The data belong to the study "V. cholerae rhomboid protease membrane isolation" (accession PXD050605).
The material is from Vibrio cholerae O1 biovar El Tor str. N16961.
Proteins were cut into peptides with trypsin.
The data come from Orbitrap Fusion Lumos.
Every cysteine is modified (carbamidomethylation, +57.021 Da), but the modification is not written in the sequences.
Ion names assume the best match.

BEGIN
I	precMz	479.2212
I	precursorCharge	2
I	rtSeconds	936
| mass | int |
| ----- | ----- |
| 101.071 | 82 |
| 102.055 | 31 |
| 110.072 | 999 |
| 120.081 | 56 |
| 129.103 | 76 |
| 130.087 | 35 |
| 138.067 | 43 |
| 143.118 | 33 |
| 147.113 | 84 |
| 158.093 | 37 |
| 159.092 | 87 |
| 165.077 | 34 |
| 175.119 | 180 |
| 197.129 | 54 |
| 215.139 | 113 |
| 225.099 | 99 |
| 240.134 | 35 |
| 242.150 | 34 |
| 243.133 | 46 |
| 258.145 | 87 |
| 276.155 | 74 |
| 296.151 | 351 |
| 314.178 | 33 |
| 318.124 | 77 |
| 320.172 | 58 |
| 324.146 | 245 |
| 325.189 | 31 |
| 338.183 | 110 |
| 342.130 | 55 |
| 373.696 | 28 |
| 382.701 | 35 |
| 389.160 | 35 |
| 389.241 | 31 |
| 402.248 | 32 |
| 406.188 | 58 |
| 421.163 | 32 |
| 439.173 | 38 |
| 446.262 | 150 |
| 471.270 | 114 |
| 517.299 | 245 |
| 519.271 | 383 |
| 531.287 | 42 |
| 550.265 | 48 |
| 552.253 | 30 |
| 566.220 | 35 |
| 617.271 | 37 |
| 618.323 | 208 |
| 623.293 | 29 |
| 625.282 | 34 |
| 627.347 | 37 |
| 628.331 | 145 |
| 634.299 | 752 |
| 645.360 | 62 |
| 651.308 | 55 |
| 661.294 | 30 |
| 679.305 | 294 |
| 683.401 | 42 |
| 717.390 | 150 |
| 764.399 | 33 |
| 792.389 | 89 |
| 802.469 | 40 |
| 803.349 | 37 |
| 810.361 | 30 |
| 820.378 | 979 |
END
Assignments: 110.07 imm H; 158.09 y1-NH3; 159.09 imm W; 175.12 y1; 296.15 a2; 318.12 y2-NH3; 324.15 b2; 389.16 y3-NH3; 406.19 y3; 421.16 b3-H2O; 439.17 b3; 519.27 y4; 552.25 b4; 617.27 y5-NH3; 623.29 b5; 634.30 y5; 803.35 y6-NH3; 820.38 y6
Putative peptide: HWDLACR (99%)
Mods: only the fixed ones | Elemental formula: C41H60N14O11S | Precursor error: -0.9 ppm | Matched intensity: 57% | Bond coverage: 6 of 6 | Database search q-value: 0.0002 | Species: Vibrio cholerae | Neutral mass: 956.428 Da
Probably mixed in: ISHPDELQAGLEK [z=3] - 147.11 y1; 276.16 y2; 338.18 b3; 389.24 y3; 446.26 y4; 517.30 y5; 550.27 b5; 645.36 y6; 679.31 b6; 792.39 b7